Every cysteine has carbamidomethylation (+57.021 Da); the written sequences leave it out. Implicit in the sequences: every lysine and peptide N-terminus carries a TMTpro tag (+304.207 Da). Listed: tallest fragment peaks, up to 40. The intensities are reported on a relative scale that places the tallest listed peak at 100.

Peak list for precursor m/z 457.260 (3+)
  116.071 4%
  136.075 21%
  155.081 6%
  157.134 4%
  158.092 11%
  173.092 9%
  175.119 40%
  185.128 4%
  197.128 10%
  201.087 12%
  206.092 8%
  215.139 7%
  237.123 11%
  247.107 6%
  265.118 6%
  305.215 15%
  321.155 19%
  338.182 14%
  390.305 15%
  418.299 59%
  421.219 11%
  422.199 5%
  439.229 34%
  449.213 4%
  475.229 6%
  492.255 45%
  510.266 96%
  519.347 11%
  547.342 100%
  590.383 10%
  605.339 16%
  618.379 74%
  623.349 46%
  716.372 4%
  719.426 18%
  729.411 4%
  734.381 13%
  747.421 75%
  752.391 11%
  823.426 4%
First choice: LEAEIATYR
How sure: near certain, 99%
Theoretical neutral mass: 1368.7574 Da; Share of listed intensity explained: 95%; Bond coverage: 8 of 8; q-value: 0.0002; Protein: Keratin, type I cytoskeletal 18 (KRT18, P05783); Location: 373-381; Stretches of unproven order: none
Labelled peaks:
175.119 → y1
338.182 → y2
439.229 → y3
510.266 → y4
623.349 → y5
752.391 → y6
823.426 → y7
418.299 → b1
547.342 → b2
618.379 → b3
747.421 → b4
158.092 → y1-NH3
321.155 → y2-NH3
421.219 → y3-H2O
422.199 → y3-NH3
492.255 → y4-H2O
605.339 → y5-H2O
734.381 → y6-H2O
729.411 → b4-H2O
390.305 → a1
519.347 → a2
590.383 → a3
719.426 → a4
155.081 → internal-AT-H2O
157.134 → internal-IA-CO
173.092 → internal-AT
185.128 → internal-IA
201.087 → internal-EA
237.123 → internal-TY-CO
247.107 → internal-TY-H2O
265.118 → internal-TY
136.075 → immonium Y
305.215 → tag ion

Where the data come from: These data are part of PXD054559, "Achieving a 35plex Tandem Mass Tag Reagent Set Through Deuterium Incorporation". The specimen is from Homo sapiens. Sample details: material: cells. Peptides were generated by digestion with trypsin. Fragmentation: HCD.